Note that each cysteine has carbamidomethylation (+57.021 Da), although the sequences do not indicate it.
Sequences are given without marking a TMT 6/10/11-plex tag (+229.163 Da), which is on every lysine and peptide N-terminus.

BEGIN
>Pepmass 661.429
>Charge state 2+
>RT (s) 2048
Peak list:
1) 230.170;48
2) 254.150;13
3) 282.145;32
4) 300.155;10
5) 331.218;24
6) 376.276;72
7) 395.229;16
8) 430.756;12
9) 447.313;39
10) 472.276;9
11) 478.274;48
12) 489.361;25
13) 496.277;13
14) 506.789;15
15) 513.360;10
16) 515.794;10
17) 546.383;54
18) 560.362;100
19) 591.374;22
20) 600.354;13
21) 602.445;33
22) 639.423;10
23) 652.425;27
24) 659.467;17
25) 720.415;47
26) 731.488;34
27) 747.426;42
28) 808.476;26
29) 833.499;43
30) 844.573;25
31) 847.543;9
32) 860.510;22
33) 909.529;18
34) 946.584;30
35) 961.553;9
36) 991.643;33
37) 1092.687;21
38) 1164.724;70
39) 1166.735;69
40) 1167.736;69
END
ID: TFLELIK
Confidence in the match: low
Close rivals: TFIELIK - low
I/L variants: identical fragment masses.
Measured neutral mass: 1320.843 Da
What each peak is (top candidate):
| m/z | ion |
|---|---|
| 376.276 | y1 |
| 489.361 | y2 |
| 602.445 | y3 |
| 731.488 | y4 |
| 844.573 | y5 |
| 991.643 | y6 |
| 331.218 | b1 |
| 591.374 | b3 |
| 720.415 | b4 |
| 833.499 | b5 |
| 946.584 | b6 |
| 652.425 | precursor-18^2+ |
| 230.170 | cleaved tag |

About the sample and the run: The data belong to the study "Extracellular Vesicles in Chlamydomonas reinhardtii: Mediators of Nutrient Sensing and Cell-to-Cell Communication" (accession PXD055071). The analysed material came from Chlamydomonas reinhardtii. Conditions of this sample: material: extracellular vesicles from culture medium. Proteins were subjected to digestion with trypsin. The spectra come from Orbitrap Fusion, and fragmentation was by HCD.